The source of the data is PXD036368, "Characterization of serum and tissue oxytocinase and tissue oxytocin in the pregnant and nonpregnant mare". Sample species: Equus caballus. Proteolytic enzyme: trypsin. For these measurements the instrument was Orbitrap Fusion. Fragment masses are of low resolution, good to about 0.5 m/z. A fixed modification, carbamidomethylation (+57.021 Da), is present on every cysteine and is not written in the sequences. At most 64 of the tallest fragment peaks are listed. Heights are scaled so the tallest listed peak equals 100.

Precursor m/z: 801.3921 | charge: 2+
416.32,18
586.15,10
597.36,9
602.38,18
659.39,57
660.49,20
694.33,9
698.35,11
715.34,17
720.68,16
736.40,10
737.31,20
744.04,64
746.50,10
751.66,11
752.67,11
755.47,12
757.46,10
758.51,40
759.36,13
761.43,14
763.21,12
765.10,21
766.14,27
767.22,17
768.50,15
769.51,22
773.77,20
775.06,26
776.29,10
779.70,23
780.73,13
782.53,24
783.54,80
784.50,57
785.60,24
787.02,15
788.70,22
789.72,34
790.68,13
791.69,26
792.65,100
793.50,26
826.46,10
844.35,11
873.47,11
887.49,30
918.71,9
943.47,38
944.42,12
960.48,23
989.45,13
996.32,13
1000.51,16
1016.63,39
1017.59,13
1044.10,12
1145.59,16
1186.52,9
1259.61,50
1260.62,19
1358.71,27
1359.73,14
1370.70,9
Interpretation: DKVNEEEVGGEALGR [0.99]
PTMs: none
Elemental formula: C65H108N20O27
Calculated monoisotopic mass: 1600.7693 Da
Share of listed intensity explained: 47%
Bond coverage: 11 of 14
Protein: Hemoglobin subunit beta (HBB, P02062)
Residues: 16-30
Taxon: Equus caballus
Precursor neutral mass: 1600.770 Da
Residues whose order the peaks leave open: G10-E11, A12-L13, G14-R15
Annotated peaks:
416.32,y4
602.38,y6
659.39,y7
758.51,y8
887.49,y9
1016.63,y10
1145.59,y11
1259.61,y12
1358.71,y13
744.04,y14(2+)
715.34,b6
844.35,b7
943.47,b8
1000.51,b9
1186.52,b11
1370.70,b13
698.35,b6-17
826.46,b7-18
792.65,precursor-18(2+)
660.49,y7 iso1
759.36,y8 iso1
944.42,b8 iso1
1017.59,y10 iso1
1260.62,y12 iso1
1359.73,y13 iso1